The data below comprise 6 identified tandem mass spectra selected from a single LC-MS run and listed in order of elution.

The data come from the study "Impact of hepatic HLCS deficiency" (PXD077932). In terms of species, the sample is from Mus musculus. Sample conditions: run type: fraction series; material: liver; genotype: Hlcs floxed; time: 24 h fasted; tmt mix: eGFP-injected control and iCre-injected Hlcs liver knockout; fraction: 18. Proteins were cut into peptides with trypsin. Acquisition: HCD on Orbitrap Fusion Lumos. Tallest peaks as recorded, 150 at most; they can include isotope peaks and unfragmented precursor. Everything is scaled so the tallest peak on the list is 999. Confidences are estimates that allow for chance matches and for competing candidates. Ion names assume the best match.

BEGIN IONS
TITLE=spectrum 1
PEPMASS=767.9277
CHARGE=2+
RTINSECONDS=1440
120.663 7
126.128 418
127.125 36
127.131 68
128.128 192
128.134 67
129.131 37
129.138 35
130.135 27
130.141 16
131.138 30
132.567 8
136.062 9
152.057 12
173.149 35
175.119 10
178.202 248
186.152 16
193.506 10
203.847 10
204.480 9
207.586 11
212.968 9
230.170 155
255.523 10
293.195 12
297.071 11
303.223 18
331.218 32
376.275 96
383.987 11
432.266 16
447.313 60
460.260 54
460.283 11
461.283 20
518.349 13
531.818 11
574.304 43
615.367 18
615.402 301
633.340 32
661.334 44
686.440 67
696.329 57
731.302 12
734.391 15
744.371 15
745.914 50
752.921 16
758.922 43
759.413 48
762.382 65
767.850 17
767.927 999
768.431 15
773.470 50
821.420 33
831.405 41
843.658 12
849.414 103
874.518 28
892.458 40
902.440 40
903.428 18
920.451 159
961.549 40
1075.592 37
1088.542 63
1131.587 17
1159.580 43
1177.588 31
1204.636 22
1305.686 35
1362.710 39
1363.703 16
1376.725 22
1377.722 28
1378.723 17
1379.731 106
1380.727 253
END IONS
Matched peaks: 126.128 [reporter], 127.125 [reporter], 127.131 [reporter], 128.128 [reporter], 128.134 [reporter], 129.131 [reporter], 129.138 [reporter], 130.135 [reporter], 130.141 [reporter], 131.138 [reporter], 230.170 [whole tag], 303.223 [a1], 331.218 [b1], 376.275 [y1], 432.266 [a2], 447.313 [y2], 460.260 [b2], 518.349 [y3], 574.304 [b3], 615.402 [y4], 633.340 [a4], 661.334 [b4], 686.440 [y5], 734.391 [a5], 744.371 [b5-H2O], 758.922 [precursor-H2O^2+], 759.413 [precursor-NH3^2+], 762.382 [b5], 767.927 [precursor^2+], 768.431 [precursor^2+ 13C], 773.470 [y6], 821.420 [a6], 831.405 [b6-H2O], 849.414 [b6], 874.518 [y7], 892.458 [a7], 902.440 [b7-H2O], 903.428 [b7-NH3], 920.451 [b7], 961.549 [y8], 1075.592 [y9], 1088.542 [b9], 1131.587 [a10], 1159.580 [b10], 1204.636 [y10]
Best match: (tmt)-TENSTSAPAAK(tmt) (0.99)

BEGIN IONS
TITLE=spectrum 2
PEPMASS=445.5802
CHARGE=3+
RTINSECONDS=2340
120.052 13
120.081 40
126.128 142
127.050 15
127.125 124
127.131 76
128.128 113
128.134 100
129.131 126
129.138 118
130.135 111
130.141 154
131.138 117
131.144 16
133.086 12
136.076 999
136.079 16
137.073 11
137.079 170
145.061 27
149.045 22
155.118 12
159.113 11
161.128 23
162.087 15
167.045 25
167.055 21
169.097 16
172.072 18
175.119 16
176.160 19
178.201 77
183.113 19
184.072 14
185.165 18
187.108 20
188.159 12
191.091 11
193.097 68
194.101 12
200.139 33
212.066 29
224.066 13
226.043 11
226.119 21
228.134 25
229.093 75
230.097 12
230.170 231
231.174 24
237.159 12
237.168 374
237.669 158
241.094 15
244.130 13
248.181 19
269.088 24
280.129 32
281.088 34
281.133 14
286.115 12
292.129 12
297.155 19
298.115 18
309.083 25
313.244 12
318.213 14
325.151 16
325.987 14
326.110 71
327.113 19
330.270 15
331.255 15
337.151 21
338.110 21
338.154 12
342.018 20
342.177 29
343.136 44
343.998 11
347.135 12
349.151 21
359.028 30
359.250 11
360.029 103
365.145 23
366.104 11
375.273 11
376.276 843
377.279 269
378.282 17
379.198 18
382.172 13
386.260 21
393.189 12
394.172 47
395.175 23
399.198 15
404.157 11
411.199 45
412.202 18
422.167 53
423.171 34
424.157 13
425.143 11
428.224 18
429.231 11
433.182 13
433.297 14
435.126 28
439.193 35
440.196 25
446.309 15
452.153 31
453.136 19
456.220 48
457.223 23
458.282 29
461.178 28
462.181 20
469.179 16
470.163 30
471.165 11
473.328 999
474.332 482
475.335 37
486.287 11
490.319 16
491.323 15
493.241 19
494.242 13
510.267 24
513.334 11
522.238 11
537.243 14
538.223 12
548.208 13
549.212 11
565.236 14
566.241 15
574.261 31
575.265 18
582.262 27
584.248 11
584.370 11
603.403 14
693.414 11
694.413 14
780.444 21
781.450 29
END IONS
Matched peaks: 126.128 [reporter], 127.050 [internal SG-H2O], 127.125 [reporter], 127.131 [reporter], 128.128 [reporter], 128.134 [reporter], 129.131 [reporter], 129.138 [reporter], 130.135 [reporter], 130.141 [reporter], 131.138 [reporter], 131.144 [reporter], 136.076 [immonium Y], 137.079 [immonium Y 13C], 145.061 [internal SG], 159.113 [internal VS-CO], 169.097 [internal VS-H2O], 172.072 [internal GN], 187.108 [internal VS], 200.139 [internal NL-CO], 212.066 [b3-NH3], 226.119 [internal VSG-H2O], 228.134 [internal NL], 229.093 [b3], 230.097 [b3 13C], 230.170 [whole tag], 231.174 [whole tag 13C], 237.168 [y2^2+], 237.669 [y2^2+ 13C], 244.130 [internal VSG], 286.115 [internal GNN], 326.110 [b4-NH3], 327.113 [b4-NH3 13C], 342.177 [internal NNL], 343.136 [b4], 359.250 [y1-NH3], 376.276 [y1], 377.279 [y1 13C], 378.282 [y1 13C2], 399.198 [internal GNNL], 428.224 [a5], 429.231 [a5 13C], 439.193 [b5-NH3], 456.220 [b5], 457.223 [b5 13C], 473.328 [y2], 474.332 [y2 13C], 475.335 [y2 13C2], 693.414 [y4], 780.444 [y5]
Best match: GGNNLVSGYPK(tmt) (0.99)
Species: Mus musculus

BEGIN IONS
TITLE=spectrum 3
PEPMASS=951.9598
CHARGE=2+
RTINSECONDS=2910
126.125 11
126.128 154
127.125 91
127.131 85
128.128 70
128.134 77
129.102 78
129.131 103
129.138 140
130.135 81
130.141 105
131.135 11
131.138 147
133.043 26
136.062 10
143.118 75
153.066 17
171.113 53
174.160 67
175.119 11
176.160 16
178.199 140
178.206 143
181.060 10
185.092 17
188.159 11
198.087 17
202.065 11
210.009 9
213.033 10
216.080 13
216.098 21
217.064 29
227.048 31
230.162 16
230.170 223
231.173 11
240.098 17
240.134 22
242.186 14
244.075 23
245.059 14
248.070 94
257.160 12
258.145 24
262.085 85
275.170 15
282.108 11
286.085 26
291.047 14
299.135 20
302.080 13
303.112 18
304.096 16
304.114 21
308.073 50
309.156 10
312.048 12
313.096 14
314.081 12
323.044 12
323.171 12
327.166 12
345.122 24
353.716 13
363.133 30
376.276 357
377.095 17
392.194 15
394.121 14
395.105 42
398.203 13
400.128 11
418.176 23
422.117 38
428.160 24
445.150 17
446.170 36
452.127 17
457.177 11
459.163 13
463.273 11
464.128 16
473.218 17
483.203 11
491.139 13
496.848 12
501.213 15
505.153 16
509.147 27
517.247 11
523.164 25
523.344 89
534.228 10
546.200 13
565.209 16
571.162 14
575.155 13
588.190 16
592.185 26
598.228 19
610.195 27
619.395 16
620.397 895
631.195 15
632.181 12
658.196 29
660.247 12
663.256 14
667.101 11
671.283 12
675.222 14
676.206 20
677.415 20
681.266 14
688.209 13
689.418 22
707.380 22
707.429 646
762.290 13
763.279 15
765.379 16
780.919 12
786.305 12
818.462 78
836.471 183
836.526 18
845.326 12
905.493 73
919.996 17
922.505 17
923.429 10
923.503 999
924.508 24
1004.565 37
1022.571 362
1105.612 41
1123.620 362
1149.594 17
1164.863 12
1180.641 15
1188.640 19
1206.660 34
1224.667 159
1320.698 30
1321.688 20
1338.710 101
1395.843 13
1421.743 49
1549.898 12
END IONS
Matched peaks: 126.125 [reporter], 126.128 [reporter], 127.125 [reporter], 127.131 [reporter], 128.128 [reporter], 128.134 [reporter], 129.131 [reporter], 129.138 [reporter], 130.135 [reporter], 130.141 [reporter], 131.135 [reporter], 131.138 [reporter], 133.043 [immonium C(cam)], 143.118 [a2], 171.113 [b2], 185.092 [internal SP], 198.087 [internal NT-H2O], 216.098 [internal NT], 230.170 [whole tag], 231.173 [whole tag 13C], 240.134 [b3-H2O], 248.070 [internal SC(cam)], 258.145 [b3], 262.085 [internal M(ox)N], 304.114 [internal SES], 308.073 [internal C(cam)M(ox)], 345.122 [internal M(ox)NT-H2O], 363.133 [internal M(ox)NT], 376.276 [y1], 377.095 [internal SC(cam)M(ox)-H2O], 395.105 [internal SC(cam)M(ox)], 418.176 [b4], 422.117 [internal C(cam)M(ox)N], 501.213 [b5-CH4SO], 509.147 [internal SC(cam)M(ox)N], 523.164 [internal C(cam)M(ox)NT], 523.344 [y2], 565.209 [b5], 620.397 [y3], 689.418 [y4-H2O], 707.429 [y4], 762.290 [b7-H2O], 763.279 [b7-NH3], 818.462 [y5-H2O], 836.471 [y5], 905.493 [y6-H2O], 923.503 [y6], 924.508 [y6 13C], 1004.565 [y7-H2O], 1022.571 [y7], 1105.612 [y8-H2O], 1123.620 [y8], 1206.660 [y9-H2O], 1224.667 [y9], 1320.698 [y10-H2O], 1338.710 [y10], 1421.743 [y11-CH4SO]
Best match: GISC(cam)M(ox)NTTVSESPFK(tmt) (0.99)
Species: Mus musculus

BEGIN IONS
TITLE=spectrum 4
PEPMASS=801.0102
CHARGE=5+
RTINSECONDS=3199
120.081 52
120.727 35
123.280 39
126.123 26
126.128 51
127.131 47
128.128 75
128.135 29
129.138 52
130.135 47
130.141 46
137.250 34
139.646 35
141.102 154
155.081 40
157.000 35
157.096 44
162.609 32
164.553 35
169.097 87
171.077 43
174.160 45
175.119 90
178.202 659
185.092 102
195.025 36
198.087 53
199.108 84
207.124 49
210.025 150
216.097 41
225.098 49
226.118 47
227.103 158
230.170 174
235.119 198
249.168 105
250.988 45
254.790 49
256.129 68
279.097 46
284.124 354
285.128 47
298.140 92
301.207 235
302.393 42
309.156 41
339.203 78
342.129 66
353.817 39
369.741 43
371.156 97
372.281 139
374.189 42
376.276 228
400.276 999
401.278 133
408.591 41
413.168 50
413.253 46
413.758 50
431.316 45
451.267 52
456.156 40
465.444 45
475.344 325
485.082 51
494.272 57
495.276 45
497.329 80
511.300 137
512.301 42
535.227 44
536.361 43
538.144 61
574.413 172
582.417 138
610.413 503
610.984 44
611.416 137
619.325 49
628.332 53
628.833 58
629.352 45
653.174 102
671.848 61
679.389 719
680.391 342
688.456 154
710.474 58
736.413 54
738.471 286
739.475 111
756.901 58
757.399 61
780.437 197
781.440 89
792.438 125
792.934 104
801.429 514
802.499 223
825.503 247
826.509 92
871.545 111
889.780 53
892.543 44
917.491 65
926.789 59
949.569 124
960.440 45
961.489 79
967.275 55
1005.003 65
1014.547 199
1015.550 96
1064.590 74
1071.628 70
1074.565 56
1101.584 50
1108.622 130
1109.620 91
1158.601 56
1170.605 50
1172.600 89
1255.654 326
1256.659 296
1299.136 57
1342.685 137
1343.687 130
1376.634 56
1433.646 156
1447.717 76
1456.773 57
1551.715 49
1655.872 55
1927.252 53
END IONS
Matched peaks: 126.123 [reporter], 126.128 [reporter], 127.131 [reporter], 128.128 [reporter], 128.135 [reporter], 129.138 [reporter], 130.135 [reporter], 130.141 [reporter], 141.102 [internal PA-CO], 155.081 [internal PG], 157.096 [internal SP-CO], 169.097 [internal PA], 175.119 [y1], 185.092 [internal SP], 198.087 [internal QS-H2O], 199.108 [internal TP], 207.124 [internal PH-CO], 216.097 [internal QS], 225.098 [internal SH], 227.103 [internal PE], 230.170 [whole tag], 235.119 [internal PH], 256.129 [internal SPA], 284.124 [internal PAD], 285.128 [internal PAD 13C], 298.140 [internal PEA], 301.207 [b1], 339.203 [internal PIQ], 342.129 [internal DPE], 371.156 [internal SPAD], 372.281 [a2], 400.276 [b2], 401.278 [b2 13C], 413.168 [internal ADPE], 494.272 [y5-NH3], 497.329 [b3], 511.300 [y5], 512.301 [y5 13C], 582.417 [a4], 610.413 [b4], 611.416 [b4 13C], 619.325 [y13-H2O^2+], 628.332 [y13^2+], 628.833 [y13^2+ 13C], 671.848 [y14^2+], 679.389 [y7], 680.391 [y7 13C], 710.474 [a5], 738.471 [b5], 739.475 [b5 13C], 780.437 [y8], 781.440 [y8 13C], 825.503 [b6], 826.509 [b6 13C], 889.780 [y27^3+], 917.491 [y9], 1014.547 [y10], 1015.550 [y10 13C], 1101.584 [y11], 1108.622 [b9], 1109.620 [b9 13C], 1158.601 [y12], 1255.654 [y13], 1256.659 [y13 13C], 1342.685 [y14], 1343.687 [y14 13C]
Best match: (tmt)-AVPIQSPADPEASGTTELSHEQALSPGSPHTPAPPAAR (0.90)
Species: Mus musculus
Specificity: one end was not made by the enzyme

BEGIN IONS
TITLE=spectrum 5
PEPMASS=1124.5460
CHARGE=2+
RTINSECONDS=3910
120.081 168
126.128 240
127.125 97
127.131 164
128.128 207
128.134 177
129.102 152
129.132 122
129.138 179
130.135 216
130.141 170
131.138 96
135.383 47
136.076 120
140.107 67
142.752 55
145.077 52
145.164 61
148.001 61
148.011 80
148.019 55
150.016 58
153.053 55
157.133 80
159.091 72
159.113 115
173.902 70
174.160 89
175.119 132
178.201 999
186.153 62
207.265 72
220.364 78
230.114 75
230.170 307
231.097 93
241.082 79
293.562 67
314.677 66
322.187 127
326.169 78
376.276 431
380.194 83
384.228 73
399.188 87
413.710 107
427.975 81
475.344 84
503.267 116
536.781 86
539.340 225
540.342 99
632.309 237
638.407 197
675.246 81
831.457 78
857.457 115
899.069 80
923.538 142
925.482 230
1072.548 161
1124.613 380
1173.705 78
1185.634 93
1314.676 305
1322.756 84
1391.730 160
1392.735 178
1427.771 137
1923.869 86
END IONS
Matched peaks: 120.081 [immonium F], 126.128 [reporter], 127.125 [reporter], 127.131 [reporter], 128.128 [reporter], 128.134 [reporter], 129.132 [reporter], 129.138 [reporter], 130.135 [reporter], 130.141 [reporter], 131.138 [reporter], 136.076 [immonium Y], 230.114 [y2], 230.170 [whole tag], 380.194 [internal EIH], 503.267 [b3], 632.309 [b4], 925.482 [b7], 1072.548 [b8], 1185.634 [b9], 1314.676 [b10], 1427.771 [b11]
Best match: (tmt)-GSEEPPVFLEIHYM(ox)GSPN (0.85); else something else (0.15)
Species: Mus musculus
Specificity: one end was not made by the enzyme

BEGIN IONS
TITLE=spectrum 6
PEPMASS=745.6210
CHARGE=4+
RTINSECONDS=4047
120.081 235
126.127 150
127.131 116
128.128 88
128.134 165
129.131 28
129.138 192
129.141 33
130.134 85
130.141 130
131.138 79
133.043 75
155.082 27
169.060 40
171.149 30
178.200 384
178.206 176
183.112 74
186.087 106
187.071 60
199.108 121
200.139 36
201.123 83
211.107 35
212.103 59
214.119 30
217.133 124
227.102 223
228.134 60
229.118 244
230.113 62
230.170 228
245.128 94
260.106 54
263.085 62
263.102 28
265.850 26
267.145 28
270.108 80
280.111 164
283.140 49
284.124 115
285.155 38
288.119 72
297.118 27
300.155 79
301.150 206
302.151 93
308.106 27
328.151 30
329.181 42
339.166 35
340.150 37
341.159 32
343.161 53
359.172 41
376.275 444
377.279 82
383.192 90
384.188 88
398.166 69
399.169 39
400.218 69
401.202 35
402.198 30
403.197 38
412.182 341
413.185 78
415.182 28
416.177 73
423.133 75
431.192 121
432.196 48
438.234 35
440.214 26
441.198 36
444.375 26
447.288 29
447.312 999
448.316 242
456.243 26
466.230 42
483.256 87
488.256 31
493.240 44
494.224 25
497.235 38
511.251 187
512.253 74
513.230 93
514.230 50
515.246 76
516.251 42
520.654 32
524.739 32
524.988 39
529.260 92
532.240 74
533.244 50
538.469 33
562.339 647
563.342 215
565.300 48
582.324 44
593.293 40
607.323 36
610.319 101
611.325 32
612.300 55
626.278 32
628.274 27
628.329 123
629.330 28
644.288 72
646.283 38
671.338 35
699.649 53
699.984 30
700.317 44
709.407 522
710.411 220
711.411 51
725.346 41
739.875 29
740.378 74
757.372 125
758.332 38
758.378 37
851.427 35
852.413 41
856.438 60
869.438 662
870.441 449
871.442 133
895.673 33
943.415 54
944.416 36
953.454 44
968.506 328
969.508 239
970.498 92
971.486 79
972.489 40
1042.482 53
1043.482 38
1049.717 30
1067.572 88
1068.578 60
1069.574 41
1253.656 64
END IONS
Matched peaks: 120.081 [immonium F], 126.127 [reporter], 127.131 [reporter], 128.128 [reporter], 128.134 [reporter], 129.131 [reporter], 129.138 [reporter], 129.141 [reporter], 130.134 [reporter], 130.141 [reporter], 131.138 [reporter], 133.043 [immonium C(cam)], 186.087 [internal GQ], 187.071 [internal DA], 199.108 [internal TP], 200.139 [internal QV-CO], 201.123 [a2], 211.107 [b2-H2O], 212.103 [internal NP], 214.119 [internal VN], 217.133 [internal PF-CO], 227.102 [internal PE], 228.134 [internal QV], 229.118 [b2], 230.113 [internal TQ], 230.170 [whole tag], 245.128 [internal PF], 260.106 [internal VC(cam)], 263.102 [internal FD], 270.108 [internal DAT-H2O], 280.111 [internal C(cam)F-CO], 283.140 [internal ATQ-H2O], 284.124 [internal PEG], 285.155 [internal GQV], 288.119 [internal DAT], 300.155 [b3], 301.150 [internal ATQ], 302.151 [internal PFG], 308.106 [internal C(cam)F], 328.151 [internal ETP], 329.181 [internal TQV], 343.161 [internal EVN], 359.172 [internal NPF], 376.275 [y1], 377.279 [y1 13C], 383.192 [b4-H2O], 400.218 [internal ATQV], 401.202 [b4], 412.182 [internal PEGQ], 413.185 [internal PEGQ 13C], 416.177 [internal DATQ], 423.133 [internal C(cam)FD], 431.192 [internal PFGE], 432.196 [internal PFGE 13C], 440.214 [internal EVNP], 447.312 [y2], 448.316 [y2 13C], 456.243 [internal QVEV], 511.251 [b5-H2O], 512.253 [b5-H2O 13C], 529.260 [b5], 532.240 [internal PFGET], 533.244 [internal PFGET 13C], 562.339 [y3], 563.342 [y3 13C], 610.319 [b6-H2O], 611.325 [b6-H2O 13C], 628.329 [b6], 629.330 [b6 13C], 709.407 [y4], 710.411 [y4 13C], 711.411 [y4 13C2], 739.875 [y11^2+], 757.372 [b7], 758.378 [b7 13C], 851.427 [y5-H2O], 852.413 [y5-NH3], 856.438 [b8], 869.438 [y5], 870.441 [y5 13C], 871.442 [y5 13C2], 953.454 [b9-NH3], 968.506 [y6], 969.508 [y6 13C], 1067.572 [y7], 1068.578 [y7 13C], 1069.574 [y7 13C2]
Best match: IDATQVEVNPFGETPEGQVVC(cam)FDAK(tmt) (0.99)
Species: Mus musculus